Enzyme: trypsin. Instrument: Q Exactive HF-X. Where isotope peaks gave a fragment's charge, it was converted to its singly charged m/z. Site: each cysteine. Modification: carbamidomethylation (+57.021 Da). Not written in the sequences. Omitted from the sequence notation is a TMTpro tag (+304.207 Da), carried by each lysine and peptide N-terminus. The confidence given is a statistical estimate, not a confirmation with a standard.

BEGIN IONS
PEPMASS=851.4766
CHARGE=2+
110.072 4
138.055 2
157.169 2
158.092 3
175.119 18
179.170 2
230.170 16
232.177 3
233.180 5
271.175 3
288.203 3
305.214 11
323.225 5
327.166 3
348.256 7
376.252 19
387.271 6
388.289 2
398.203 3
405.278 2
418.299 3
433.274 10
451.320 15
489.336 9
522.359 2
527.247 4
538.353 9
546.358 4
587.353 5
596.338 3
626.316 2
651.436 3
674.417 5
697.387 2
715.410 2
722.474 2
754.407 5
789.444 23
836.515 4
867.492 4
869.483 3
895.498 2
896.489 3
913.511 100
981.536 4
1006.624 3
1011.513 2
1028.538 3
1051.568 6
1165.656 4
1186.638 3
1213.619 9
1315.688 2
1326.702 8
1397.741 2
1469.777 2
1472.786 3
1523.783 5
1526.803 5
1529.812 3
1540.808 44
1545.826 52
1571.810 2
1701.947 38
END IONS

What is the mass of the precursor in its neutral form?
Subtract 1.00728 from the m/z and multiply the result by 2: 1700.939 Da.

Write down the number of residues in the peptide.
Residue count: 13.

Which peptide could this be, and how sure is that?
1. ALGQN[+0.9840]PTQAEVLR [99%]

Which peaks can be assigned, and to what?
175.119 [y1] | 288.203 [y2] | 387.271 [y3] | 587.353 [y5] | 715.410 [y6] | 913.511 [y8] | 1028.538 [y9] | 1213.619 [y11] | 1326.702 [y12] | 376.252 [b1] | 489.336 [b2] | 546.358 [b3] | 674.417 [b4] | 789.444 [b5] | 1186.638 [b9] | 1315.688 [b10] | 158.092 [y1-NH3] | 271.175 [y2-NH3] | 895.498 [y8-H2O] | 896.489 [y8-NH3] | 1011.513 [y9-NH3] | 348.256 [a1] | 1701.947 [p] | 327.166 [int. PTQ] | 398.203 [int. PTQA] | 527.247 [int. PTQAE] | 626.316 [int. PTQAEV] | 305.214 [intact tag]